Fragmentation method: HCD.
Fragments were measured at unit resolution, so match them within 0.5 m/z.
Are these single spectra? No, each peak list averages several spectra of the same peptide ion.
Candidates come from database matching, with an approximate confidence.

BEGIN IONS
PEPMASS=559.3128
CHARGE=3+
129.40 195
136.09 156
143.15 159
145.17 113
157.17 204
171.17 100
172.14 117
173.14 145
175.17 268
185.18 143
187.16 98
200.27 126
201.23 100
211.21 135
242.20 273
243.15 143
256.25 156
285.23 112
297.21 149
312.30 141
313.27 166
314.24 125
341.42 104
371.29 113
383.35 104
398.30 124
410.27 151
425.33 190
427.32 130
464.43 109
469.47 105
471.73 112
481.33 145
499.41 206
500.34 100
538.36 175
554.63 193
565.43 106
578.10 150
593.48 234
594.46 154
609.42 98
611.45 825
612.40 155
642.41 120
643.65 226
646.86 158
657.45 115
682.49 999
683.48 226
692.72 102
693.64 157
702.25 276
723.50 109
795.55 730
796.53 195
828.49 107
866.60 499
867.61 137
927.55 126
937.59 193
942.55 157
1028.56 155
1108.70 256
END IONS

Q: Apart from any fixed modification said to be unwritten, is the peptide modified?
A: No modification to report.

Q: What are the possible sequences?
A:
1. AALQALGNAALAGELHR - 99%

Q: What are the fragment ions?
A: [(682.49, "y6"), (611.45, "y5"), (795.55, "y7"), (866.60, "y8"), (175.17, "y1"), (1108.70, "y11"), (683.48, "y6 iso1"), (796.53, "y7 iso1"), (937.59, "y9"), (425.33, "y3"), (143.15, "b2"), (646.86, "y13²⁺"), (256.25, "b3"), (612.40, "y5 iso1"), (312.30, "y2"), (867.61, "y8 iso1"), (427.32, "a5"), (398.30, "y7²⁺"), (469.47, "y9²⁺")]

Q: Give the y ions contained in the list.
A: y1, y2, y3, y5, y6, y7, y8, y9, y11 and y13.

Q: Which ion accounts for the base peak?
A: m/z 682.49 = y6; the last 6 residues (AGELHR), charge 1+.

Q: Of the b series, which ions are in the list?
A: b2 and b3.